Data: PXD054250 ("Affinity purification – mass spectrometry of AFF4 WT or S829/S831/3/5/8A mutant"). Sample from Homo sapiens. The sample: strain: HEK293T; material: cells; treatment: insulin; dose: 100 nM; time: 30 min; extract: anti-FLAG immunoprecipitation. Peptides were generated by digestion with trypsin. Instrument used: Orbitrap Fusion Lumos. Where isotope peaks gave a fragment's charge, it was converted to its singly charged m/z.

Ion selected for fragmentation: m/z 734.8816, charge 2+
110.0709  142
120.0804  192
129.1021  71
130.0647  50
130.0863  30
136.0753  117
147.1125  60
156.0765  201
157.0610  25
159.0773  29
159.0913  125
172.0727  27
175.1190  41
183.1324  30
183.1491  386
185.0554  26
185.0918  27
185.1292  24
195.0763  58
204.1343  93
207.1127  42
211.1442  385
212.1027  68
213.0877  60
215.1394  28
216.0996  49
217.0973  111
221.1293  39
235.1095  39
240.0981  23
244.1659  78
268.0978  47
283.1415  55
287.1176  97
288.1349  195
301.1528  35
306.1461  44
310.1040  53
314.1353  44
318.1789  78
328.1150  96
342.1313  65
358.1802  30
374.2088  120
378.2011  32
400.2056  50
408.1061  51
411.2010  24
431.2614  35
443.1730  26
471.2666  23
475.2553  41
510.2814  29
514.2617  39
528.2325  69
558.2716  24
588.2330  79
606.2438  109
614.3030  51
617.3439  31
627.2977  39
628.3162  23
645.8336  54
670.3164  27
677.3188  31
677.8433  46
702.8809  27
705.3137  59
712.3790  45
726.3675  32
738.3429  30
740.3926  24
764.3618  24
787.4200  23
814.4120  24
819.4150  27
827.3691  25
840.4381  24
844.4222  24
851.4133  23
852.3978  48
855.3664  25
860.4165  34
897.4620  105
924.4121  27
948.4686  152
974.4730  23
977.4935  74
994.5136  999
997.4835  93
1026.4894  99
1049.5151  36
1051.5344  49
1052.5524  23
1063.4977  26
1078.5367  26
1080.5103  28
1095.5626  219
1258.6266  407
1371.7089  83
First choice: PLYTPGQQVYFR (99%)
Formula: C70H101N17O18
Monoisotopic mass: 1467.7510 Da
Error: -1.6 ppm
Intensity explained: 46%
Bond coverage: 8 of 11
Protein match: Alpha-2-macroglobulin-like protein 1 (A2ML1, A8K2U0)
Location: 129-140
Ion assignments: {"120.0804": "imm. F", "136.0753": "imm. Y", "175.1190": "y1", "183.1491": "a2", "211.1442": "b2", "283.1415": "internal PGQ", "374.2088": "b3", "378.2011": "internal LYT", "411.2010": "internal PGQQ", "475.2553": "b4", "677.8433": "y11-NH3^2", "712.3790": "y5", "726.3675": "parent-NH3^2", "840.4381": "y6", "897.4620": "y7", "977.4935": "y8-NH3", "994.5136": "y8", "1078.5367": "y9-NH3", "1095.5626": "y9", "1258.6266": "y10", "1371.7089": "y11"}